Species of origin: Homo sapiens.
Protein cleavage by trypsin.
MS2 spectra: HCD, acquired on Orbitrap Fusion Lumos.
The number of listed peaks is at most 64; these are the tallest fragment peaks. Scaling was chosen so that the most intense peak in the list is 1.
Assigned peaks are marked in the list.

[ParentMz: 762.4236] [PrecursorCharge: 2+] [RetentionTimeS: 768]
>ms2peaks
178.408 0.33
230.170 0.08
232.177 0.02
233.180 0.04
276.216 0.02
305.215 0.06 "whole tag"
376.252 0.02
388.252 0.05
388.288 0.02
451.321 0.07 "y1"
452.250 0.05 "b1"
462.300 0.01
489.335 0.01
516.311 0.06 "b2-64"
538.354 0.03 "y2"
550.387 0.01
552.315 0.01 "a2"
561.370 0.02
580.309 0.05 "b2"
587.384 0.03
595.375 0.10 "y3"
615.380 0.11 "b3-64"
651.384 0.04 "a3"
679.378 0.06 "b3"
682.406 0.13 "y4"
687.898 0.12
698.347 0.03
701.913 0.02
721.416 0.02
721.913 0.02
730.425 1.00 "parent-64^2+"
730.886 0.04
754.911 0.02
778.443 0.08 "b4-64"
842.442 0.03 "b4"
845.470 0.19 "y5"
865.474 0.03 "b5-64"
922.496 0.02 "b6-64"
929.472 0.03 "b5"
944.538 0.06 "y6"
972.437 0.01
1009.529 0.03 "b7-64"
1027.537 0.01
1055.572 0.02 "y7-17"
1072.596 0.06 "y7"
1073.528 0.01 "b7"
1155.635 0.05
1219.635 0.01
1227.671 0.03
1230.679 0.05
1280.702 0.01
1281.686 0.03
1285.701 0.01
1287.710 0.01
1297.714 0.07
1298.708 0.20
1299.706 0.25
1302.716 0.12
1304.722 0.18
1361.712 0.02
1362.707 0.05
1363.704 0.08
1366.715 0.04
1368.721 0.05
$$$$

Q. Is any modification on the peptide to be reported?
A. Yes - a TMTpro tag on the N-terminus, oxidation on M1 and a TMTpro tag on K8.

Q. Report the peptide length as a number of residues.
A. Residue count: 8.

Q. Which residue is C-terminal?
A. Lysine, K.

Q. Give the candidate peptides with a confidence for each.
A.
#1 [TMTpro]-M[Oxidation]QVYSGSK[TMTpro] | secure, 99%

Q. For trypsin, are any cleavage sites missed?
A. There are none.

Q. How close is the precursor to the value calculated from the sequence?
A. m/z (calc) = 762.4228; error = +1.0 ppm.